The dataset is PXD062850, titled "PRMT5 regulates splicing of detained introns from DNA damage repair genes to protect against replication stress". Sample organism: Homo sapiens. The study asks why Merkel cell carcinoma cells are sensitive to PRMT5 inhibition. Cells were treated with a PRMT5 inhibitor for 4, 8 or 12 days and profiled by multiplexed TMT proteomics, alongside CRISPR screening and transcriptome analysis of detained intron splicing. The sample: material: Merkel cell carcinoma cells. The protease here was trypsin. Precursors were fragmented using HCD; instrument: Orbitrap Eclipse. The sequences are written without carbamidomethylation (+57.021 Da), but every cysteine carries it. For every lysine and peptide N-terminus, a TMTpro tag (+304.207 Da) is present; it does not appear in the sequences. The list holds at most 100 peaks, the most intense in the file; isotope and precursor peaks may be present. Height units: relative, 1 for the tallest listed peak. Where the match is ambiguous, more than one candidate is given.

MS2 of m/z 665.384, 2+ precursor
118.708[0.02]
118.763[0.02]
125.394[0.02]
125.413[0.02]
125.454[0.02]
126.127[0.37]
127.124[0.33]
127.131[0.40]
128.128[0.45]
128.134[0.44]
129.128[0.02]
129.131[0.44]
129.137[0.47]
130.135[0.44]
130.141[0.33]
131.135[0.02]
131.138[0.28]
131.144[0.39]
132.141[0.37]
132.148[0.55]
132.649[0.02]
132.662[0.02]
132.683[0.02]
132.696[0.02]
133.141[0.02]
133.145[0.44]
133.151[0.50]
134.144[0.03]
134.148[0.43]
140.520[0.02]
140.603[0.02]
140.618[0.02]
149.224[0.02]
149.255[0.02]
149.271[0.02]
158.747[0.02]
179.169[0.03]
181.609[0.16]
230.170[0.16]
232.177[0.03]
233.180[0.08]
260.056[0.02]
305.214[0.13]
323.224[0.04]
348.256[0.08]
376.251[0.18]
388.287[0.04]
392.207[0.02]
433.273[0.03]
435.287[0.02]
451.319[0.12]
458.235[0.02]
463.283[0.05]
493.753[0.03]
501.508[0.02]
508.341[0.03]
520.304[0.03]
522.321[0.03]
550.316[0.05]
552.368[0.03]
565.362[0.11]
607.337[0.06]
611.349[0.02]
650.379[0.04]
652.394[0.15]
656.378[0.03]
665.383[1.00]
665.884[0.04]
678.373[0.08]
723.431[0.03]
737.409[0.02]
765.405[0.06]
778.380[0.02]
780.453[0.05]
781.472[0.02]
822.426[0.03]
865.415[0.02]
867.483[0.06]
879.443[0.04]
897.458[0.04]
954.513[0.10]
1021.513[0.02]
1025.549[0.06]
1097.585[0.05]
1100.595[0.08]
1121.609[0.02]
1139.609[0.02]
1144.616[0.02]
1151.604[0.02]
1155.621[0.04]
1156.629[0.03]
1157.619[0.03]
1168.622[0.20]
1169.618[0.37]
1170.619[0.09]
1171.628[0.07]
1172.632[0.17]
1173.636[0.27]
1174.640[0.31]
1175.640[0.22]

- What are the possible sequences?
  ASSGASGGK
Chance of being right: 99%
Close rivals: none

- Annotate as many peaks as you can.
  126.13 → tag reporter
127.12 → tag reporter
127.13 → tag reporter
128.13 → tag reporter
128.13 → tag reporter
129.13 → tag reporter
129.13 → tag reporter
129.14 → tag reporter
130.14 → tag reporter
130.14 → tag reporter
131.14 → tag reporter
131.14 → tag reporter
131.14 → tag reporter
132.14 → tag reporter
132.15 → tag reporter
133.14 → tag reporter
133.15 → tag reporter
133.15 → tag reporter
134.14 → tag reporter
134.15 → tag reporter
305.21 → intact tag
348.26 → a1
376.25 → b1
435.29 → a2
451.32 → y1
463.28 → b2
508.34 → y2
522.32 → a3
550.32 → b3
565.36 → y3
607.34 → b4
650.38 → a5
652.39 → y4
656.38 → precursor-H2O²⁺
665.38 → precursor²⁺
665.88 → precursor²⁺ iso1
678.37 → b5
723.43 → y5
737.41 → a6
765.41 → b6
780.45 → y6
822.43 → b7
867.48 → y7
879.44 → b8
954.51 → y8

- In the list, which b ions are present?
  b1, b2, b3, b4, b5, b6, b7 and b8.

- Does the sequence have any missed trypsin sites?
  None were missed.

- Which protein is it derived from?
  Apoptosis-inducing factor 1, mitochondrial (AIFM1, O95831), residues 55 to 63.